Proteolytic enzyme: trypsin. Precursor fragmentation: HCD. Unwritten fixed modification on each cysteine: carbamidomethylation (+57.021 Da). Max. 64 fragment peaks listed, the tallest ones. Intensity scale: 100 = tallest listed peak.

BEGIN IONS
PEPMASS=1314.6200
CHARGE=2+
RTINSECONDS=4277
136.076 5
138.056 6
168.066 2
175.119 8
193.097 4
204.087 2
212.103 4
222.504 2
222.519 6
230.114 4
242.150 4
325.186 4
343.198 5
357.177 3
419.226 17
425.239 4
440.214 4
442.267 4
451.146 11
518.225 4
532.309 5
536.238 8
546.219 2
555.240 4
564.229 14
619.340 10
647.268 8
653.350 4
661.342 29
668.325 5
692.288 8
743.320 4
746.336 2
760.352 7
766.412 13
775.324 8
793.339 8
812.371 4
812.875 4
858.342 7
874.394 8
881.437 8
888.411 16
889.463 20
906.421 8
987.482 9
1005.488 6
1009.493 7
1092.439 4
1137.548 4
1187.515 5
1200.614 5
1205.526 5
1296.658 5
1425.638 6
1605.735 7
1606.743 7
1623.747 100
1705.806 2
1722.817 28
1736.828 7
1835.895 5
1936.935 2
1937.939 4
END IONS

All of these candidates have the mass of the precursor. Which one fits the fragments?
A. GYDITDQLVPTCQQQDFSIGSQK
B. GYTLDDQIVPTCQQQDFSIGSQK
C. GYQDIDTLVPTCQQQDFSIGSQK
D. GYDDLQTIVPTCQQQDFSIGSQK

D, that is, GYDDLQTIVPTCQQQDFSIGSQK.

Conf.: firm
Peaks accounted for:
y4: 419.226
y5: 532.309
y6: 619.340
y7: 766.412
y8: 881.437
y9: 1009.493
y10: 1137.548
y12: 1425.638
y14: 1623.747
y14^2+: 812.371
y15: 1722.817
y16: 1835.895
y17: 1936.935
b4: 451.146
b5: 564.229
b6: 692.288
b7: 793.339
b8: 906.421
b9: 1005.488
y14-18: 1605.735
b5-18: 546.219
b7-18: 775.324
b8-18: 888.411
b9-18: 987.482
a2: 193.097
a5: 536.238
int(QT-18): 212.103
int(QT): 230.114
int(LQ): 242.150
int(LQT-18): 325.186
int(LQT): 343.198
int(DLQ): 357.177
int(QTIV): 442.267
imm(Y): 136.076
y14^2+ iso1: 812.875
y14-18 iso1: 1606.743
y17 iso1: 1937.939